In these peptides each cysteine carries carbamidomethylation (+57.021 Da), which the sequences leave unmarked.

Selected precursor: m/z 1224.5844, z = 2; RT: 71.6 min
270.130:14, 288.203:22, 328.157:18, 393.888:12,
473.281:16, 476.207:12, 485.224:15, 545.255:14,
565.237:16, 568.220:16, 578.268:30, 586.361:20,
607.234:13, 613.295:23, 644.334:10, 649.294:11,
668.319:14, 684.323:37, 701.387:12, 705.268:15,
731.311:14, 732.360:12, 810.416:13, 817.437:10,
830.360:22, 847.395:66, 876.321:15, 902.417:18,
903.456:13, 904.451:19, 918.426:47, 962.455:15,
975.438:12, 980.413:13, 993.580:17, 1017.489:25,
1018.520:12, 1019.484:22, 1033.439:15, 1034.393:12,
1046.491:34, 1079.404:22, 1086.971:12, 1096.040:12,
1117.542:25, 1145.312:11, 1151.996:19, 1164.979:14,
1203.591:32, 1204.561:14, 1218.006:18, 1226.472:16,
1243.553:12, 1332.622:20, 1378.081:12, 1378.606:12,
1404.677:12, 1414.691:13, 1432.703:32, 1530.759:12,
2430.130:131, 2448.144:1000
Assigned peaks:
mz,ion
288.203,y2
473.281,y4
586.361,y5
613.295,b5
684.323,b6
701.387,y6
830.360,b7-NH3
847.395,b7
903.456,y8
918.426,b8
1017.489,y9
1046.491,b9
1117.542,b10
1203.591,y11
1332.622,b12
1530.759,y14
Possible peptides:
- DQLQQAYAQAQSVNSDDLNALR [0.99]
Calculated mass: 2447.1677 Da; Mass error: -5.5 ppm; Matched intensity: 19%; Backbone bonds with an ion: 14 of 21; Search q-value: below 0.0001; Protein: Apolipoprotein A-Ib (apoa1b, A0A8C9ZIM2); Position in protein: 212-233; Precursor neutral mass: 2447.154 Da; Order not fixed by the main ion series: D1-Q5, S15-D16, N19-A20, L21-R22

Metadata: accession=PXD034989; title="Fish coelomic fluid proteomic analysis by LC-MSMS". Protease for the digest: trypsin. Instrument for these spectra: timsTOF Pro.